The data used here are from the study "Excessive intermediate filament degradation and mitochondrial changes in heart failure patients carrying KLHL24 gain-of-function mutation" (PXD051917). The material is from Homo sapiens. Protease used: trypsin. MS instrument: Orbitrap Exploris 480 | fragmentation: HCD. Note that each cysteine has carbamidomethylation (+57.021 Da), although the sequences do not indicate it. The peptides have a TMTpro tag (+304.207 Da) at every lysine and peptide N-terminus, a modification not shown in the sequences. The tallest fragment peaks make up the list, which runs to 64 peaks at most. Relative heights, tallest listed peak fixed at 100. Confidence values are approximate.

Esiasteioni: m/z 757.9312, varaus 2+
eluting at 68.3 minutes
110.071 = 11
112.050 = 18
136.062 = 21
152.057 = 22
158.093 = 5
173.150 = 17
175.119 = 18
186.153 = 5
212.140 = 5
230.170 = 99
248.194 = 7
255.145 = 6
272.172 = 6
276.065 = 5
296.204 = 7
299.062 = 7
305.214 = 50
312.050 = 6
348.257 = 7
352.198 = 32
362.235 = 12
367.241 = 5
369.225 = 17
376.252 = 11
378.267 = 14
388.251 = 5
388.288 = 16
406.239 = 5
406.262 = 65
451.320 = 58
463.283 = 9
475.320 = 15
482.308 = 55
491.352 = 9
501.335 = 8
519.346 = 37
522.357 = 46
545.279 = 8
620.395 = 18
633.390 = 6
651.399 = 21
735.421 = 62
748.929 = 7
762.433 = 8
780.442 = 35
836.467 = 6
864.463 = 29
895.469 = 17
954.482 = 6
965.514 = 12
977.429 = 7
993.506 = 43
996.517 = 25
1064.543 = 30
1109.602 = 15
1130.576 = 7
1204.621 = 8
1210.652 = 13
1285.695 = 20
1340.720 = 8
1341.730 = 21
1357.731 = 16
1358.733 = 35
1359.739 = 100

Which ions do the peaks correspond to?
451.320 = y1 +K, 522.357 = y2 +A, 651.399 = y3 +E, 780.442 = y4 +E, 895.469 = y5 +D, 996.517 = y6 +T, 1109.602 = y7 +L, 406.262 = b1 +T, 519.346 = b2 +L, 620.395 = b3 +T, 735.421 = b4 +D, 864.463 = b5 +E, 993.506 = b6 +E, 1064.543 = b7 +A, 633.390 = y3-H2O, 762.433 = y4-H2O, 501.335 = b2-H2O, 378.267 = a1, 491.352 = a2, 836.467 = a5, 965.514 = a6, 748.929 = precursor-H2O^2, 305.214 = intact tag

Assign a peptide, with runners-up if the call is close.
TLTDEEAK [99%]

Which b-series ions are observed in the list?
b1, b2, b3, b4, b5, b6 and b7.

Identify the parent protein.
Protein furry homolog-like (FRYL, O94915), residues 493 to 500.